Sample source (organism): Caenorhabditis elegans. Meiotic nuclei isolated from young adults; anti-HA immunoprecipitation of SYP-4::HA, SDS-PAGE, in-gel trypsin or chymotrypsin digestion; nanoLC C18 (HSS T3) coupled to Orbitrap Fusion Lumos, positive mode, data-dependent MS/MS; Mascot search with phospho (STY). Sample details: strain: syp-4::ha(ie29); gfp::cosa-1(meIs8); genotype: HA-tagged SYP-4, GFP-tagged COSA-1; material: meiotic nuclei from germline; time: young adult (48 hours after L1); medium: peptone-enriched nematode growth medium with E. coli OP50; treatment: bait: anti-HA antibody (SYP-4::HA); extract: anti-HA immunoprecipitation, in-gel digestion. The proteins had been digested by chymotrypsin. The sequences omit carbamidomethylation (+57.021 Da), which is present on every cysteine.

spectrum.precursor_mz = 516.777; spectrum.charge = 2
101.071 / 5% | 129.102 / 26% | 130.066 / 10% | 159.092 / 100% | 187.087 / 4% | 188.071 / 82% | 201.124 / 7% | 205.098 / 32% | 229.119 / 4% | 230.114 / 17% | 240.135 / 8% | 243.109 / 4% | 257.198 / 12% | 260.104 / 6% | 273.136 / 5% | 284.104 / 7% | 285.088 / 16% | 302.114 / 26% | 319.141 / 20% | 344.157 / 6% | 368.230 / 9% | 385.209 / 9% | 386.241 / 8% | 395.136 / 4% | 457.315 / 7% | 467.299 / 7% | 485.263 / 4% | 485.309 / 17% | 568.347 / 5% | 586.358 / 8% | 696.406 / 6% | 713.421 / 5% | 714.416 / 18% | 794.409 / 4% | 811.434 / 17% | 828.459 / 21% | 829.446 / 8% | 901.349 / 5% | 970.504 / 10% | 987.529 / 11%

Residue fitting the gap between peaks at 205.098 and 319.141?
gap=114.043; residue=asparagine (N); residue mass=114.043

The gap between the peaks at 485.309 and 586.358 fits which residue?
Taking the difference yields 101.049, in agreement with threonine (T), residue mass 101.048.

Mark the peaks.
205.098,y1 +W
319.141,y2 +N
257.198,b2 +KK
386.241,b3 +E
485.309,b4 +V
586.358,b5 +T
714.416,b6 +Q
828.459,b7 +N
187.087,y1-18
302.114,y2-17
368.230,b3-18
467.299,b4-18
568.347,b5-18
696.406,b6-18
811.434,b7-17
457.315,a4
201.124,int. VT
229.119,int. EV
230.114,int. TQ
243.109,int. QN
344.157,int. TQN
101.071,imm(Q)
159.092,imm(W)

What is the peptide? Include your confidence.
- KKEVTQNW - very high, 99%